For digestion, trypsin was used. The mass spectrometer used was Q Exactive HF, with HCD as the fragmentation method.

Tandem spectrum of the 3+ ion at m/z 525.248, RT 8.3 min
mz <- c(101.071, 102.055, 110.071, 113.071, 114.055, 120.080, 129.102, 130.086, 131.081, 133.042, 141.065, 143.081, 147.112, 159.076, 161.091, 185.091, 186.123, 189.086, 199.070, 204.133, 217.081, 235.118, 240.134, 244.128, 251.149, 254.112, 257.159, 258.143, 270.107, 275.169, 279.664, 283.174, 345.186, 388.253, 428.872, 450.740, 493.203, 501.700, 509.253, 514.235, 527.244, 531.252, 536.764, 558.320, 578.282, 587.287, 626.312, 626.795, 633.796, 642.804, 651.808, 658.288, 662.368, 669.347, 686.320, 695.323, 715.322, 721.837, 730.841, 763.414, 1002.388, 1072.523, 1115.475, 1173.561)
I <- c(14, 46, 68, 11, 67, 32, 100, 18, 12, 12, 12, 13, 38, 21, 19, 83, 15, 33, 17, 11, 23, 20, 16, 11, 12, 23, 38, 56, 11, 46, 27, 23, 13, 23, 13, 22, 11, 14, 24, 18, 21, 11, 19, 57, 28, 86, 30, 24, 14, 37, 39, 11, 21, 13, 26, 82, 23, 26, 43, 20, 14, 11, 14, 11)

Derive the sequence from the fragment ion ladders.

Precursor m/z 525.248 at 3+ works out to 1572.722 Da neutral mass.

y ladder from the C-terminus, baseline water + proton = 19.018:
y1 147.112: +128.094 = K
y2 275.169: +128.057 = Q
y3 388.253: +113.084 = L/I
y5 662.368: +274.115 = a gap consistent with H + H
y6 763.414: +101.046 = T
y? 1072.523: +309.109 = an unassigned stretch
y? 1173.561: +101.038 = T
Remainder from the last y ion to MH+: 400.17 = an unassigned stretch

The b series is read from the N-terminus and starts from a proton (1.007):
b1 114.055: +113.048 = A with the terminal +42.01
b2 185.091: +71.036 = A

From b 185.091, y 1173.561 and the neutral mass: 216.08 = a gap that could be D + T, or E + S

Sequence with mass gaps: (+42.01)-AA[216.08]T[309.109]T[274.115]LQK. L = Leu or Ile.

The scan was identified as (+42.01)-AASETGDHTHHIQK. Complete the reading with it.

216.08 = SE (calculated 216.075)
309.109 = GDH (calculated 309.107)
274.115 = HH (calculated 274.118)
Calculated mass 1572.728 Da; observed 1572.722 Da.

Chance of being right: 99%
Explained peaks: y1 147.112 | y2 275.169 | y3 388.253 | y5 662.368 | y6 763.414 | y7^2 450.740 | y9 1072.523 | y9^2 536.764 | y10 1173.561 | y10^2 587.287 | y11^2 651.808 | y12^2 695.323 | y13^2 730.841 | b1 114.055 | b2 185.091 | y1-18 129.102 | y1-17 130.086 | y2-18 257.159 | y2-17 258.143 | y10-18^2 578.282 | y11-18^2 642.804 | y12-18^2 686.320 | y13-18^2 721.837 | b3-18 254.112 | a3 244.128 | int AS-28 131.081 | int AS-18 141.065 | int AS 159.076 | int SE-28 189.086 | int SE-18 199.070 | int SE 217.081 | int HI 251.149 | immonium Q 101.071 | immonium E 102.055 | immonium H 110.071